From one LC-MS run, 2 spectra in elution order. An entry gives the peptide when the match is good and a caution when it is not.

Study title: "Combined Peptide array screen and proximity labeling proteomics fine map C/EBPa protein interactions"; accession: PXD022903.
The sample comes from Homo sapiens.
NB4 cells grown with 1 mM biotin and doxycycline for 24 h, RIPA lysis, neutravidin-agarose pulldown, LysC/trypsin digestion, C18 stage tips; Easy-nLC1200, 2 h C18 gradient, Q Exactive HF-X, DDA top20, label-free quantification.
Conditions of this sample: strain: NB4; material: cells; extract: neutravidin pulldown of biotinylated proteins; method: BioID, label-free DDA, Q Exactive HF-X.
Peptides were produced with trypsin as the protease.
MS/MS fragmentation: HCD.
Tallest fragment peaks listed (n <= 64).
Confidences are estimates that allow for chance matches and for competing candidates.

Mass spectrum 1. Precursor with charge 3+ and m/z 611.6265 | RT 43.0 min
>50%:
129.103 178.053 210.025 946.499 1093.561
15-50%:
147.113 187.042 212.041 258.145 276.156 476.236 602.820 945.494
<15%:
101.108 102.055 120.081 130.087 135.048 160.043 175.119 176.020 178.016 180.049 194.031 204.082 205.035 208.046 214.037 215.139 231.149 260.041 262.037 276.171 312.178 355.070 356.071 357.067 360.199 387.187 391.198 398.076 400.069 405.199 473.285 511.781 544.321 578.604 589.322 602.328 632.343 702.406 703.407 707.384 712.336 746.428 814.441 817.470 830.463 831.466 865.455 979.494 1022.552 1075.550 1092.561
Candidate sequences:
* VPM[+15.9949]TFITNSNGEVDHR 60%
* ESRPSEEREWDREK 10%
What each peak is for the first candidate: 102.055: imm E | 120.081: imm F | 175.119: y1 | 312.178: y2 | 578.604: y15³⁺ | 712.336: y6

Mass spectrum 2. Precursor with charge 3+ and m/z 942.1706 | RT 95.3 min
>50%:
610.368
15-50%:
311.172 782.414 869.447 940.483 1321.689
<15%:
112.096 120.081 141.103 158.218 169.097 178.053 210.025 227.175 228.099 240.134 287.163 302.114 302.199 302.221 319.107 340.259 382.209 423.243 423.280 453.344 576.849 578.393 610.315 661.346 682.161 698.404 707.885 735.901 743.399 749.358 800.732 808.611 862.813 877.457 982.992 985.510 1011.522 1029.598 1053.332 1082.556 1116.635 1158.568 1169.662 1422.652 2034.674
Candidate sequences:
* LLLLFADTAASASASAPAAAAASGDPGPALR 90%
Formula: C124H202N34O41
Precursor mass error: +4.7 ppm
Share of listed intensity explained: 65%
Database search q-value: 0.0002
Stretches of unproven order: F5-A10, A12-A16, P17-A19, G24-D25, P26-R31
What each peak is: 120.081: imm F | 141.103: int. AP-CO | 169.097: int. AP | 227.175: b2 | 240.134: int. APA | 311.172: int. APAA | 340.259: b3 | 382.209: int. PAAAA | 453.344: b4 | 610.368: y6 | 661.346: y15²⁺ | 782.414: y8 | 869.447: y9 | 940.483: y10 | 1011.522: y11 | 1029.598: b10 | 1082.556: y12 | 1116.635: b11 | 1169.662: b12-H2O | 1321.689: y15